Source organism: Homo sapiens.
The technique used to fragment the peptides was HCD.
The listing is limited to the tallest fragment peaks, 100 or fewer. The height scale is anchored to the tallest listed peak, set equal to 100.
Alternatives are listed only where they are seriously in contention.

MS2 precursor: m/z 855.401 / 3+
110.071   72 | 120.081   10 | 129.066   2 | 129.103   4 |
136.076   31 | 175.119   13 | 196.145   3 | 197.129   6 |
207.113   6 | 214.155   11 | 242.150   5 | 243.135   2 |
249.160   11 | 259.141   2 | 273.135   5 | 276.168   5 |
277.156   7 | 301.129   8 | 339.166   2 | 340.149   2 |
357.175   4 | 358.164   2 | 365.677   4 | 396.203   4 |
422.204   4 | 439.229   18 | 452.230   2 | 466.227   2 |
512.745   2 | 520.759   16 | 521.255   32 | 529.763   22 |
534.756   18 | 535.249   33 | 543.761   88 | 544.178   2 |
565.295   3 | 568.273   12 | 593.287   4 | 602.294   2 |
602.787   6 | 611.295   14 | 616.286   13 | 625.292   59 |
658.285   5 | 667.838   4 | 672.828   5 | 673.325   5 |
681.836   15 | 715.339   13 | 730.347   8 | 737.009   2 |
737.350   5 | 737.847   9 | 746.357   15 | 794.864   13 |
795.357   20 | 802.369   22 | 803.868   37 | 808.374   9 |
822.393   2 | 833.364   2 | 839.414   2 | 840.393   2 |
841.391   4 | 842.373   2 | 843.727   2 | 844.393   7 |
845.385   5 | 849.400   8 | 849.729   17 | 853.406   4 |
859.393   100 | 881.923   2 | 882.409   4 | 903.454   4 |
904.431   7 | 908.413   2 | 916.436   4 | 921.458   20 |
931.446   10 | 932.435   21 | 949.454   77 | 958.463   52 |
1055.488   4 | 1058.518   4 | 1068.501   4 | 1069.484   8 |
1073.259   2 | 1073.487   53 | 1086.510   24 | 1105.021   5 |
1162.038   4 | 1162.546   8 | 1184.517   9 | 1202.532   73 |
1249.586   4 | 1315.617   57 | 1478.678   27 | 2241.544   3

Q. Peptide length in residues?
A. Peptide length = 20 residues.

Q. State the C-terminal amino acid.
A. That is arginine (R).

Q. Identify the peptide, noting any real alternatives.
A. (ac)-DIKKYC(cam)VHYLEDVGSFEYTR - 90%

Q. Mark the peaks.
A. 110.071 imm(H), 120.081 imm(F), 136.076 imm(Y), 175.119 y(1), 243.135 a(2), 249.160 YL-28 internal, 259.141 y(2)-17, 273.135 HY-28 internal, 276.168 y(2), 277.156 YL internal, 301.129 HY internal, 422.204 y(3)-17, 439.229 y(3), 568.273 y(4), 673.325 b(10)-17(2+), 681.836 b(10)(2+), 715.339 y(5), 737.350 b(11)-18(2+), 737.847 b(11)-17(2+), 746.357 b(11)(2+), 794.864 b(12)-18(2+), 795.357 b(12)-17(2+), 802.369 y(6), 803.868 b(12)(2+), 808.374 y(13)(2+), 841.391 y(7)-18, 842.373 y(7)-17, 849.400 precursor-18(3+), 849.729 precursor-17(3+), 853.406 b(13)(2+), 859.393 y(7), 881.923 b(14)(2+), 916.436 b(15)-18(2+), 958.463 y(8), 1055.488 y(9)-18, 1073.487 y(9), 1184.517 y(10)-18, 1202.532 y(10), 1249.586 b(9), 1315.617 y(11), 1478.678 y(12)

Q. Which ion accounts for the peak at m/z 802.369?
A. mz=802.369; ion=y(6); description=the last 6 residues (SFEYTR), charge 1+

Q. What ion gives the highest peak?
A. It is y(7) at m/z 859.393: the last 7 residues (GSFEYTR), charge 1+.